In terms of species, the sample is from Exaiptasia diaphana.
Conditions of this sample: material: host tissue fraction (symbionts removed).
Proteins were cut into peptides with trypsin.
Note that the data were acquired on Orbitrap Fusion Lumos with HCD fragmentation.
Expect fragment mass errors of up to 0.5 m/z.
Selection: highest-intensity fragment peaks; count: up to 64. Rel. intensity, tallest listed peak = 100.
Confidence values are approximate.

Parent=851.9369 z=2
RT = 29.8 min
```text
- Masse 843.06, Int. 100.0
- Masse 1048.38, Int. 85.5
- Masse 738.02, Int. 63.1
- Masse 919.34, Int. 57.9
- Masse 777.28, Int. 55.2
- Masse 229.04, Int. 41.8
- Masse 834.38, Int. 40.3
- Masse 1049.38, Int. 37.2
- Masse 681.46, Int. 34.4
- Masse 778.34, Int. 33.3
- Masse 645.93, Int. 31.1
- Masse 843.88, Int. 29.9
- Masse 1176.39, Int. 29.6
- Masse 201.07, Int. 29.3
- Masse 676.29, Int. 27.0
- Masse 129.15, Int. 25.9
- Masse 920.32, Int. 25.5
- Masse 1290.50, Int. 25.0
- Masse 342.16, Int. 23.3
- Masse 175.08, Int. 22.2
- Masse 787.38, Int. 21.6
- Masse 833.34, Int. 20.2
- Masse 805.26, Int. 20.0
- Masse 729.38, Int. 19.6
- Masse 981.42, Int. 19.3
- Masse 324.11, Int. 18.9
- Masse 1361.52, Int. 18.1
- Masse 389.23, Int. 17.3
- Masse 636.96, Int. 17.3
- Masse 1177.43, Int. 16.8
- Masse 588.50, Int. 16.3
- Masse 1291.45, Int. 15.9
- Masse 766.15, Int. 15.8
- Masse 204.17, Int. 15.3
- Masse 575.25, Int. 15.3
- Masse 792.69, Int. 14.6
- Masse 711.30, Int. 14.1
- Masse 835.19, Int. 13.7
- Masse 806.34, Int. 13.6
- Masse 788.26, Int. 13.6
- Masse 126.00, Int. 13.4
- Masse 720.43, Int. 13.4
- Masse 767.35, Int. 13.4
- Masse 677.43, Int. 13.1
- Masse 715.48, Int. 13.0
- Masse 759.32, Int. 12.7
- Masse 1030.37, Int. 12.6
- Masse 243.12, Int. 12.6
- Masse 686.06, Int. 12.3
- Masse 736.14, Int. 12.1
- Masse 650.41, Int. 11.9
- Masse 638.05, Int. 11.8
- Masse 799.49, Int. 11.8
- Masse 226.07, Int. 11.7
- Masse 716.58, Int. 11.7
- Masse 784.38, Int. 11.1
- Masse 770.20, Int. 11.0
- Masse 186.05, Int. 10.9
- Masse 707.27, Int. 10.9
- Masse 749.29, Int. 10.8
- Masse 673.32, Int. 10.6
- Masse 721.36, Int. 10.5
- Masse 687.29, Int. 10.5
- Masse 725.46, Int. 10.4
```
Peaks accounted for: 175.08 = y1 +R, 389.23 = y3 +TI, 575.25 = y5 +GE, 676.29 = y6 +T, 805.26 = y7 +E, 919.34 = y8 +N, 1048.38 = y9 +E, 1176.39 = y10 +K, 1290.50 = y11 +N, 645.93 = y11 2+, 1361.52 = y12 +A, 681.46 = y12 2+, 738.02 = y13 2+ +L, 229.04 = b2 +EV, 342.16 = b3 +L, 784.38 = b7, 1030.37 = y9-H2O, 324.11 = b3-H2O, 201.07 = a2, 787.38 = y14 2+ or y7-H2O, 843.06 = prec-H2O 2+, 677.43 = y6 13C, 920.32 = y8 13C, 1049.38 = y9 13C, 1177.43 = y10 13C, 1291.45 = y11 13C
Candidate sequences:
- EVLANKENETGETIR (0.99)
Protein match: Stress-70 protein, mitochondrial (A0A913WPM3)
Location: 626-640
Order not fixed by the main ion series: E1-V2, G11-E12, T13-I14